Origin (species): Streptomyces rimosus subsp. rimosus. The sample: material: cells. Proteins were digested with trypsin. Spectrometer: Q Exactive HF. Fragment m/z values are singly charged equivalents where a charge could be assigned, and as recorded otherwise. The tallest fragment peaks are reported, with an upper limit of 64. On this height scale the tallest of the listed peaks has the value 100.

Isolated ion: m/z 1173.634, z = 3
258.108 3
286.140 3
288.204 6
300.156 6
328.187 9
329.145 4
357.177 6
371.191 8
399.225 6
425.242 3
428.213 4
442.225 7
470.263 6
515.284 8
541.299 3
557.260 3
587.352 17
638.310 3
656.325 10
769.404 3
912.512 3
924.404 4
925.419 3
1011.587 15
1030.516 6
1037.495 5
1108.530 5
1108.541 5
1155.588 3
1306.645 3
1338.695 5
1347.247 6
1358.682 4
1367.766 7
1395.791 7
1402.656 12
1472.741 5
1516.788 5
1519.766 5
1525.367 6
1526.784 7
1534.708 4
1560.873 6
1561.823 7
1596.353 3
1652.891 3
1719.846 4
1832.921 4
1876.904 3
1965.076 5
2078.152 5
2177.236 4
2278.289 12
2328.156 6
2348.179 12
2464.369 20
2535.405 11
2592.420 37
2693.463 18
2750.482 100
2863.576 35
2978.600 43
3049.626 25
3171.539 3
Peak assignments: y2+ +LR = 288.204, y5+ +AVE = 587.352, y8+ +PLD = 912.512, y9+ +V = 1011.587, y12+ +RLD = 1395.791, y15+ +AAD = 1652.891, y18+ +AQI = 1965.076, y19+ +L = 2078.152, y20+ +V = 2177.236, y21+ +T = 2278.289, y22+ +W = 2464.369, y23+ +A = 2535.405, y24+ +G = 2592.420, y25+ +T = 2693.463, y25++ = 1347.247, y26+ +G = 2750.482, y27+ +L = 2863.576, y28+ +D = 2978.600, y29+ +A = 3049.626, y31++ +AA = 1596.353, b3+ +VDI = 328.187, b4+ +A = 399.225, b5+ +A = 470.263, b6+ +A = 541.299, b7+ +D = 656.325, b8+ +L = 769.404, y29-NH3++ = 1516.788, b7-H2O+ = 638.310, internal AAD = 258.108, internal DLG = 286.140, internal DIA = 300.156, internal AAAD = 329.145, internal ADLG = 357.177, internal DIAA = 371.191, internal LDVP = 425.242
Proposed sequence: VDIAAADLGTGAWTVLAQIAADRLDVPLDAVELR
Probability: 0.99
Mods: none; Formula: C156H256N42O50; Calculated mass: 3517.8780 Da; Intensity explained: 74%; Cleavages seen: 20 of 33; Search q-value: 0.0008; Species: Streptomyces rimosus; Residues the ladder does not order: V1-I3, A17-I19, A20-D22, R23-D25, P27-D29, A30-E32, L33-R34